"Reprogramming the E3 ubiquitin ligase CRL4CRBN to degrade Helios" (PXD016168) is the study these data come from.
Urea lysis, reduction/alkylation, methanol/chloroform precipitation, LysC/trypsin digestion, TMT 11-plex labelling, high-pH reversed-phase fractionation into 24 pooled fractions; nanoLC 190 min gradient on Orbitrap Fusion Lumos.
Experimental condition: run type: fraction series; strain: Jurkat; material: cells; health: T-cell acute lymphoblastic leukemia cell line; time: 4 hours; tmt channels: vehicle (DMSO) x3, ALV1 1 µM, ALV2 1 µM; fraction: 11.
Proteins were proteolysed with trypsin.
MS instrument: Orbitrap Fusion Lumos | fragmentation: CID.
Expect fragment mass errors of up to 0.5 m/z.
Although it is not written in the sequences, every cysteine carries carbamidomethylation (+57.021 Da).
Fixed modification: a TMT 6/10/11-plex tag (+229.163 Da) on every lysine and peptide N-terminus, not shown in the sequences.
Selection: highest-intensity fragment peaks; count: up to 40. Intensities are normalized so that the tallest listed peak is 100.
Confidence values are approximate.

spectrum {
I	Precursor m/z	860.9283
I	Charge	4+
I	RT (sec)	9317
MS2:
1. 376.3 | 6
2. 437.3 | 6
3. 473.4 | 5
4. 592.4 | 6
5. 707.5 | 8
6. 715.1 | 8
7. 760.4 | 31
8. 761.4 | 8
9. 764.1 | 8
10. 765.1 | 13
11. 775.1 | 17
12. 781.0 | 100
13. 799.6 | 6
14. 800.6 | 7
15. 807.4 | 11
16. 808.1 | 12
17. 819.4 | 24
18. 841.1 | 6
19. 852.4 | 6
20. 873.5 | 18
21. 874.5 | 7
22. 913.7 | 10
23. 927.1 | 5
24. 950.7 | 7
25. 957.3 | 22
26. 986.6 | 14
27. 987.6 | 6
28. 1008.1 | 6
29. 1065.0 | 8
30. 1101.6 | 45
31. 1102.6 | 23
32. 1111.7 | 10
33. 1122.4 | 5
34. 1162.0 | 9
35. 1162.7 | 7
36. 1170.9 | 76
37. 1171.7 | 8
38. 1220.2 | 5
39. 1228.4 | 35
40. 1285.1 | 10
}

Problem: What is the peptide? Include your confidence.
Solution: DEDGNILDPDNTSVISLFHAHEEATDK
Certainty: 99%

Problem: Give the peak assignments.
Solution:
376.3 y1
473.4 y2-H2O
592.4 y3
707.5 y10 2+
760.4 b5
761.4 b5 M+1
764.1 y11 2+
765.1 b12 2+
781.0 y19 3+
799.6 b13-H2O 2+
807.4 y12 2+
819.4 y20 3+
841.1 b21 3+
873.5 b6
874.5 b6 M+1
913.7 y14 2+
950.7 b24 3+
957.3 y15 2+
986.6 b7
987.6 b7 M+1
1065.0 y17 2+
1101.6 b8
1102.6 b8 M+1
1111.7 y8-H2O
1122.4 y18 2+
1162.0 y19-H2O 2+ or y19-NH3 2+
1170.9 y19 2+
1228.4 y20 2+
1285.1 y21 2+

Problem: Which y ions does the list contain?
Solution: y1, y3, y10, y11, y12, y14, y15, y17, y18, y19, y20 and y21.

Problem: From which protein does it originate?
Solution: Dedicator of cytokinesis protein 2 (DOCK2, Q92608), residues 167 to 193.